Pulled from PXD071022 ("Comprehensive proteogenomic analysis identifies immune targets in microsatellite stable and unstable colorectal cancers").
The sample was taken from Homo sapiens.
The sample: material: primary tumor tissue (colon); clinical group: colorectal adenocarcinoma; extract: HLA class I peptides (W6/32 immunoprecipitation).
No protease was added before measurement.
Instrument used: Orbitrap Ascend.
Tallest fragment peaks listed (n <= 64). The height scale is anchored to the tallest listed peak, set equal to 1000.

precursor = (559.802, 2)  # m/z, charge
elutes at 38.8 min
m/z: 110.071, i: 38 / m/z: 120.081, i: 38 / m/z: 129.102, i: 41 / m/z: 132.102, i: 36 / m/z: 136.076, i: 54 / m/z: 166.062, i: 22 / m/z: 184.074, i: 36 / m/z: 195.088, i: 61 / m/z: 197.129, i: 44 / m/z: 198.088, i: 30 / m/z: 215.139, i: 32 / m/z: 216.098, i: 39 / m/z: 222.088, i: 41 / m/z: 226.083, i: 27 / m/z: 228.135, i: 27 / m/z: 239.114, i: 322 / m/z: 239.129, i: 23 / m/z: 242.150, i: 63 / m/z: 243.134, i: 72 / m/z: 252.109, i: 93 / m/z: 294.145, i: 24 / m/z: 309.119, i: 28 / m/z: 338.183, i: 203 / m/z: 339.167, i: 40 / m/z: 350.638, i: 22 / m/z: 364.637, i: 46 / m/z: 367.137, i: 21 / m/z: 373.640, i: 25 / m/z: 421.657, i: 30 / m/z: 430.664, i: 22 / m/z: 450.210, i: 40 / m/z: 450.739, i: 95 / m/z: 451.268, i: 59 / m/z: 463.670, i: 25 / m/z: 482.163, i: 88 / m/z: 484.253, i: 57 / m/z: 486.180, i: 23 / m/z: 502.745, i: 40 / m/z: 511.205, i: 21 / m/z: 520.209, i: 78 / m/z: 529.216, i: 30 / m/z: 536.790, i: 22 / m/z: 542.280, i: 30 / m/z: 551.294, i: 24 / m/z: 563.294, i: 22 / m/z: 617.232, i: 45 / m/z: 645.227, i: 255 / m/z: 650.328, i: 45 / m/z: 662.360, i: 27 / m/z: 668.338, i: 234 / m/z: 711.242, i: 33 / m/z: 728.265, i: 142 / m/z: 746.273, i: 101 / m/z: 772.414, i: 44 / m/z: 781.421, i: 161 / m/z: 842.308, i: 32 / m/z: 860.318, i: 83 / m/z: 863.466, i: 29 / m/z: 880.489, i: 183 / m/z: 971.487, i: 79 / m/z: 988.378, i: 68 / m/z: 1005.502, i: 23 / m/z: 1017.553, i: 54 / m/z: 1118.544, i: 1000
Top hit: THVLPSHQSL (prob. 99%)
Molecular formula: C49H79N15O15 | Calculated mass: 1117.5880 Da | Matched intensity: 33% | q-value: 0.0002 | Order taken from the database: P5-S6
Peak assignments:
m/z: 110.071, i: 38, label: immonium H / m/z: 120.081, i: 38, label: ? / m/z: 129.102, i: 41, label: ? / m/z: 132.102, i: 36, label: y1 / m/z: 136.076, i: 54, label: ? / m/z: 166.062, i: 22, label: ? / m/z: 184.074, i: 36, label: ? / m/z: 195.088, i: 61, label: ? / m/z: 197.129, i: 44, label: ? / m/z: 198.088, i: 30, label: ? / m/z: 215.139, i: 32, label: ? / m/z: 216.098, i: 39, label: ? / m/z: 222.088, i: 41, label: ? / m/z: 226.083, i: 27, label: ? / m/z: 228.135, i: 27, label: ? / m/z: 239.114, i: 322, label: b2 / m/z: 239.129, i: 23, label: ? / m/z: 242.150, i: 63, label: ? / m/z: 243.134, i: 72, label: ? / m/z: 252.109, i: 93, label: ? / m/z: 294.145, i: 24, label: ? / m/z: 309.119, i: 28, label: ? / m/z: 338.183, i: 203, label: b3 / m/z: 339.167, i: 40, label: ? / m/z: 350.638, i: 22, label: ? / m/z: 364.637, i: 46, label: ? / m/z: 367.137, i: 21, label: ? / m/z: 373.640, i: 25, label: ? / m/z: 421.657, i: 30, label: ? / m/z: 430.664, i: 22, label: ? / m/z: 450.210, i: 40, label: int. PSHQ / m/z: 450.739, i: 95, label: b8^2 / m/z: 451.268, i: 59, label: b4 / m/z: 463.670, i: 25, label: ? / m/z: 482.163, i: 88, label: ? / m/z: 484.253, i: 57, label: y4 / m/z: 486.180, i: 23, label: ? / m/z: 502.745, i: 40, label: ? / m/z: 511.205, i: 21, label: ? / m/z: 520.209, i: 78, label: ? / m/z: 529.216, i: 30, label: ? / m/z: 536.790, i: 22, label: ? / m/z: 542.280, i: 30, label: ? / m/z: 551.294, i: 24, label: p-NH3^2 / m/z: 563.294, i: 22, label: ? / m/z: 617.232, i: 45, label: ? / m/z: 645.227, i: 255, label: ? / m/z: 650.328, i: 45, label: y6-H2O / m/z: 662.360, i: 27, label: ? / m/z: 668.338, i: 234, label: y6 / m/z: 711.242, i: 33, label: ? / m/z: 728.265, i: 142, label: ? / m/z: 746.273, i: 101, label: ? / m/z: 772.414, i: 44, label: b7 / m/z: 781.421, i: 161, label: y7 / m/z: 842.308, i: 32, label: ? / m/z: 860.318, i: 83, label: ? / m/z: 863.466, i: 29, label: y8-NH3 / m/z: 880.489, i: 183, label: y8 / m/z: 971.487, i: 79, label: ? / m/z: 988.378, i: 68, label: ? / m/z: 1005.502, i: 23, label: ? / m/z: 1017.553, i: 54, label: y9 / m/z: 1118.544, i: 1000, label: ?
Looks chimeric with: NHDDYTNQI, charge 2, m/z 560.24; its peaks: 252.109 [b2], 367.137 [b3], 482.163 [b4], 645.227 [b5], 746.273 [b6], 860.318 [b7], 988.378 [b8]